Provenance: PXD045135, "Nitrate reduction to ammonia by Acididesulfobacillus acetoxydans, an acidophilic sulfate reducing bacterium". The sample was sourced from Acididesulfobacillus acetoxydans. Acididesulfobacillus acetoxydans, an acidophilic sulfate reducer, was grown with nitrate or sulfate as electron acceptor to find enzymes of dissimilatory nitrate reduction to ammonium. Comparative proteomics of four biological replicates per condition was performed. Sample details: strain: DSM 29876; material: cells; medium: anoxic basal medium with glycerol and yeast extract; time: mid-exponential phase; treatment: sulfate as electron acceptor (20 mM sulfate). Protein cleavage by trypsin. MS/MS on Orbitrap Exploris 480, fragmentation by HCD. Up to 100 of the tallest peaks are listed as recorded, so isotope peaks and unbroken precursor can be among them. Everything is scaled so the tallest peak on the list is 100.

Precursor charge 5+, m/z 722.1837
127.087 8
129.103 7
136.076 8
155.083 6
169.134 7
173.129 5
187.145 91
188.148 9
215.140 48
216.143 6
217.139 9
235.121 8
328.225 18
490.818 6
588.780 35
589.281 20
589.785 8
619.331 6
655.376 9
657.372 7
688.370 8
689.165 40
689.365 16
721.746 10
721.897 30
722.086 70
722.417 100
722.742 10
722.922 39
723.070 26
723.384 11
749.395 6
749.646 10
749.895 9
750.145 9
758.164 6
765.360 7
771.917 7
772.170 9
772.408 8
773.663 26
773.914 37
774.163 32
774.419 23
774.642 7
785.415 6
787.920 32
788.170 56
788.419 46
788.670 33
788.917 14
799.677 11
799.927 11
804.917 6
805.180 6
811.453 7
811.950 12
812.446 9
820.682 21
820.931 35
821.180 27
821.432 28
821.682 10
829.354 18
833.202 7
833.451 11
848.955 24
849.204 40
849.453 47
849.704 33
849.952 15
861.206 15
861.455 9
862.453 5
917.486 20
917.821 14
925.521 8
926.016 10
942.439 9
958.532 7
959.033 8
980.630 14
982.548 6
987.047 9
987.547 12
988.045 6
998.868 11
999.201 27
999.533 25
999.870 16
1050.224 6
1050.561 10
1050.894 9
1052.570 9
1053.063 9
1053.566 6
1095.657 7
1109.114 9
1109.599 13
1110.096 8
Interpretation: TILMGPPGAGKGTQAAVLVDRFHIPHISTGDM(ox)FR
How sure: weak, 60%
Next best: none
Precursor neutral mass: 3605.882 Da
Explained peaks: 187.145 [a2], 215.140 [b2], 588.780 [y10++], 999.201 [y28+++ isotope], 999.533 [y28+++ 2nd isotope], 589.281 [y10++ isotope], 328.225 [b3], 829.354 [y7], 999.870 [y28+++ 3rd isotope], 998.868 [y28+++], 1050.561 [y30+++ isotope], 188.148 [a2 isotope], 942.439 [y8], 1050.894 [y30+++ 2nd isotope], 589.785 [y10++ 2nd isotope], 235.121 [y3++], 765.360 [y7-CH4SO], 1050.224 [y30+++], 216.143 [b2 isotope]